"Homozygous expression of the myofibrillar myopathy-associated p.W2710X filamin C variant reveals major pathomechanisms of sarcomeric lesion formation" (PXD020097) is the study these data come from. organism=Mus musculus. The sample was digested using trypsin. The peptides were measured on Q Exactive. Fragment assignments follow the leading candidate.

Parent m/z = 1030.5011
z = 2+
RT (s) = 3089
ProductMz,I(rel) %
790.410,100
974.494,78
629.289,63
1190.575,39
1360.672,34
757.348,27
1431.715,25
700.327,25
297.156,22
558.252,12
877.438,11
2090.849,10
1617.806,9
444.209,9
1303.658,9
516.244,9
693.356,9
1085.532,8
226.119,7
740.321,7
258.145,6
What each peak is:
| m/z | ion |
|---|---|
| 693.356 | y6 |
| 790.410 | y7 |
| 877.438 | y8 |
| 974.494 | y9 |
| 1190.575 | y11 |
| 1303.658 | y12 |
| 1360.672 | y13 |
| 1431.715 | y14 |
| 444.209 | b4 |
| 558.252 | b5 |
| 629.289 | b6 |
| 700.327 | b7 |
| 757.348 | b8 |
| 258.145 | y2-NH3 |
| 1085.532 | y10-H2O |
| 226.119 | b2-H2O |
| 297.156 | b3-H2O |
| 740.321 | b8-NH3 |
| 516.244 | internal-PPSAY |
Top candidate: [+57.0215]-VSAENAAGLSEPSPPSAYQK
Reliability: 0.75
Other contenders: something else, 0.25